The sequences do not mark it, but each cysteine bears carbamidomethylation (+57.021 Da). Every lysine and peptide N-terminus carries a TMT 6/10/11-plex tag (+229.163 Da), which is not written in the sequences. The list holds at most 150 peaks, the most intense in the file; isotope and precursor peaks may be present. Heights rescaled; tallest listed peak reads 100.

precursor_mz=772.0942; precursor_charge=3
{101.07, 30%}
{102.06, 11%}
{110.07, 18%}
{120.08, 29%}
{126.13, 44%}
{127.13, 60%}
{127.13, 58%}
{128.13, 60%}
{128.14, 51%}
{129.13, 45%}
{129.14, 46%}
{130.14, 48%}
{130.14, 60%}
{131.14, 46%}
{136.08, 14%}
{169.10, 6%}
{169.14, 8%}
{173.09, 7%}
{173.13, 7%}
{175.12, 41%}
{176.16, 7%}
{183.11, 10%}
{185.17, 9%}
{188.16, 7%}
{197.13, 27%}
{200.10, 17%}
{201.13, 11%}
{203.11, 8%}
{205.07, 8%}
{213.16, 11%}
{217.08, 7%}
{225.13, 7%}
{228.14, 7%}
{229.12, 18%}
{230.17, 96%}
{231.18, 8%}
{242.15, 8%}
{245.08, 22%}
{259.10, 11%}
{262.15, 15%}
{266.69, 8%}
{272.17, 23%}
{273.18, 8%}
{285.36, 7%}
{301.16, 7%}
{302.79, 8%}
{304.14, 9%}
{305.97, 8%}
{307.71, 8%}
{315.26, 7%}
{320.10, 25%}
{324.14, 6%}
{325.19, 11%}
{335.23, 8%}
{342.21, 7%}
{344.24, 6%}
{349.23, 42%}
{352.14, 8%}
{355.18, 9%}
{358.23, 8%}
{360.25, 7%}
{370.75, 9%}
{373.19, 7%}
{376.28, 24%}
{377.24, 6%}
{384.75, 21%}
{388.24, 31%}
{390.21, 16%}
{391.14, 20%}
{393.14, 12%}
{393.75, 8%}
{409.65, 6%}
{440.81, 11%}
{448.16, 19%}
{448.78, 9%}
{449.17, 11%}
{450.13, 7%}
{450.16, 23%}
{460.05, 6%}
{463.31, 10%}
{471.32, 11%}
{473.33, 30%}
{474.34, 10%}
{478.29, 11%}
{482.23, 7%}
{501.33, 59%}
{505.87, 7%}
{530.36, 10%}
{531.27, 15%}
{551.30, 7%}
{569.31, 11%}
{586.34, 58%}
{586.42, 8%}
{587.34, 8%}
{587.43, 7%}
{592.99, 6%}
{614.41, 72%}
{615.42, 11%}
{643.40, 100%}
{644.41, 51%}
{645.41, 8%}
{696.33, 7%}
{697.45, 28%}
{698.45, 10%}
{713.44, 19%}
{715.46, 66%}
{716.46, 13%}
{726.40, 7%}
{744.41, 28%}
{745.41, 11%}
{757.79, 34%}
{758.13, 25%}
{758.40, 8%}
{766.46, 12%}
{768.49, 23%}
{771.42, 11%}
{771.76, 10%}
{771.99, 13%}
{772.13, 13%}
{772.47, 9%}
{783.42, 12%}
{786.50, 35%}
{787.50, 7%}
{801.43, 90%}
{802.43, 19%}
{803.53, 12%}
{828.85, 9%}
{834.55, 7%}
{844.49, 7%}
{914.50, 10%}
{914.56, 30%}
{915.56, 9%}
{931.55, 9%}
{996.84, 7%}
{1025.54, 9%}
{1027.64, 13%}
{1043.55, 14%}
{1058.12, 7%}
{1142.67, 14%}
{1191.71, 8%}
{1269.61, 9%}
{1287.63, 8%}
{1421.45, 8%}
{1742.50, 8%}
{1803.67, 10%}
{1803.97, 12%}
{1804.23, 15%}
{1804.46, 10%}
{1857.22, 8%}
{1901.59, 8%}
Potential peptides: {"SAILTAQLDEELGGTPVQSR": 0.99}
Intensity explained: 55%; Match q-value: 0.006; Protein match: Gelsolin (Gsn, P13020); Specificity: one end was not made by the enzyme; Order not shown by the fragments: S1-A2, E11-L12, G14-T15, P16-V17
Peak identities: 175.12 -> y1; 262.15 -> y2; 390.21 -> y3; 586.34 -> y5; 744.41 -> y7; 801.43 -> y8; 1043.55 -> y10; 1287.63 -> y12; 388.24 -> b2; 501.33 -> b3; 614.41 -> b4; 715.46 -> b5; 786.50 -> b6; 914.56 -> b7; 1027.64 -> b8; 1142.67 -> b9; 373.19 -> y3-NH3; 569.31 -> y5-NH3; 726.40 -> y7-H2O; 783.42 -> y8-H2O; 1025.54 -> y10-H2O; 1269.61 -> y12-H2O; 697.45 -> b5-H2O; 768.49 -> b6-H2O; 360.25 -> a2; 473.33 -> a3; 586.42 -> a4; 228.14 -> int(LGG); 301.16 -> int(TAQ); 325.19 -> int(PVQ); 101.07 -> immonium Q; 102.06 -> immonium E; 230.17 -> cleaved tag; 126.13 -> tag reporter; 127.13 -> tag reporter; 127.13 -> tag reporter; 128.13 -> tag reporter; 128.14 -> tag reporter; 129.13 -> tag reporter; 129.14 -> tag reporter; 130.14 -> tag reporter; 130.14 -> tag reporter; 131.14 -> tag reporter; 231.18 -> cleaved tag isotope; 474.34 -> a3 isotope; 587.34 -> y5 isotope; 615.42 -> b4 isotope; 698.45 -> b5-H2O isotope; 716.46 -> b5 isotope; 745.41 -> y7 isotope; 787.50 -> b6 isotope; 802.43 -> y8 isotope; 915.56 -> b7 isotope

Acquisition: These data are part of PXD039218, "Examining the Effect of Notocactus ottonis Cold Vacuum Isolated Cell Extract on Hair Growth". Sample details: organism: Mus musculus; material: skin; treatment: vehicle (propylene glycol, ethanol, water); time: 1 week; fraction: 4. The protease here was trypsin. Mass spectrometer: Q Exactive. Fragmentation method: HCD.